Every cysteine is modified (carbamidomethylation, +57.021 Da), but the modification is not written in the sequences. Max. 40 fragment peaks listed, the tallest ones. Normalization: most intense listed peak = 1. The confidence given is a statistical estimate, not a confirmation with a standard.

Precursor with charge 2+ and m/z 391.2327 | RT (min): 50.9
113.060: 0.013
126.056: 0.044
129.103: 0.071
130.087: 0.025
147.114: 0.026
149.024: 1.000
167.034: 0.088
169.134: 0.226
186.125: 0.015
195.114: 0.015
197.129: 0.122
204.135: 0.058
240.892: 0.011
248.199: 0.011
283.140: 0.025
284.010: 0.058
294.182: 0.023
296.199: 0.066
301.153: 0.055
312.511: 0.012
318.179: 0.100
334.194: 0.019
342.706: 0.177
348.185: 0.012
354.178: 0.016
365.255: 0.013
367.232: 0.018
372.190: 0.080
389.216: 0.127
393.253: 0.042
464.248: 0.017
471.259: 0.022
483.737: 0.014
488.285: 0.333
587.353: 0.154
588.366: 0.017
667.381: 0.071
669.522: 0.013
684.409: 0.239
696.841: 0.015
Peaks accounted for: 147.114 y1, 204.135 y2, 318.179 y3, 389.216 y4, 488.285 y5, 587.353 y6, 684.409 y7, 342.706 y7++, 195.114 b2, 294.182 b3, 393.253 b4, 129.103 y1-H2O, 130.087 y1-NH3, 186.125 y2-H2O, 301.153 y3-NH3, 372.190 y4-NH3, 471.259 y5-NH3, 667.381 y7-NH3, 334.194 y7-NH3++, 365.255 a4, 169.134 PV-CO internal, 197.129 PV internal, 296.199 PVV internal
Matches:
#1 PPVVANGK (very high)
Modifications: none
Molecular formula: C35H60N10O10
Theoretical neutral mass: 780.4494 Da
Error: +1.9 ppm
Matched intensity: 60%
Cleavages seen: 7 of 7
Protein: Protein-arginine deiminase type-3 (PADI3, Q9ULW8)
Taxon: Homo sapiens
Order taken from the database: none

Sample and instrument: The analysed material came from Homo sapiens. MS/MS fragmentation: HCD.